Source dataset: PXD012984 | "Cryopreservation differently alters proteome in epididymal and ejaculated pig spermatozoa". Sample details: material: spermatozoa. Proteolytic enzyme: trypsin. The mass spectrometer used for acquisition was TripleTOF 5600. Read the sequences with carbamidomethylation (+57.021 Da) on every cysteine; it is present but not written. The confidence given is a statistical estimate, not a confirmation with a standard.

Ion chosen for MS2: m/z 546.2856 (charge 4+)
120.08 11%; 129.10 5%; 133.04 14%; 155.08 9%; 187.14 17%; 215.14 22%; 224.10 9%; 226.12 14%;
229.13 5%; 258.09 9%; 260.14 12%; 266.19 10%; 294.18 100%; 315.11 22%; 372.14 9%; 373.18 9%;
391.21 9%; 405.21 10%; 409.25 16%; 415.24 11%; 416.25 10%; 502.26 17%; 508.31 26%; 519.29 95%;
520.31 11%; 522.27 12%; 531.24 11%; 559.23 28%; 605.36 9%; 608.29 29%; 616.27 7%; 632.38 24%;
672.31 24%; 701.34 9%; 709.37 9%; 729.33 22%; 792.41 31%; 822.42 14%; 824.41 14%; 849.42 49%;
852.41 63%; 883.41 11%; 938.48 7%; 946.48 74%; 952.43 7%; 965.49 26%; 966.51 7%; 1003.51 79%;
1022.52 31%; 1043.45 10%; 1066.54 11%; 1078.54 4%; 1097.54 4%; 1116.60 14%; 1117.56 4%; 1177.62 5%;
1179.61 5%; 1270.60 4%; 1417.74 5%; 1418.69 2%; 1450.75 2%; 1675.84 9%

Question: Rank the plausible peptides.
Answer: ITPPVPCGPFIGPGCLPQFK
Reliability: 0.99

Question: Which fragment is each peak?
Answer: 294.18 y2; 519.29 y4; 632.38 y5; 792.41 y6; 849.42 y7; 946.48 y8; 1003.51 y9; 502.26 y9(2+); 1116.60 y10; 1417.74 y13; 709.37 y13(2+); 215.14 b2; 409.25 b4; 508.31 b5; 605.36 b6; 822.42 b8; 1066.54 b10; 1179.61 b11; 129.10 y1-H2O; 405.21 y3-NH3; 187.14 a2; 155.08 internal GP; 226.12 internal PQ; 315.11 internal PCG; 415.24 internal GPFI; 559.23 internal PCGPF; 608.29 internal PPVPCG; 120.08 imm. F; 133.04 imm. C(cam)

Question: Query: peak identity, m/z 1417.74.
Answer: The peak at m/z 1417.74 is assigned to y13, which represents the last 13 residues (GPFIGPGCLPQFK), charge 1+.

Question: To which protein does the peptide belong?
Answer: Acrosin (ACR, P08001), residues 146 to 165; the same sequence is also encoded elsewhere (other genes: 10).

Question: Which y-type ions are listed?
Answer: y2, y4, y5, y6, y7, y8, y9, y10 and y13.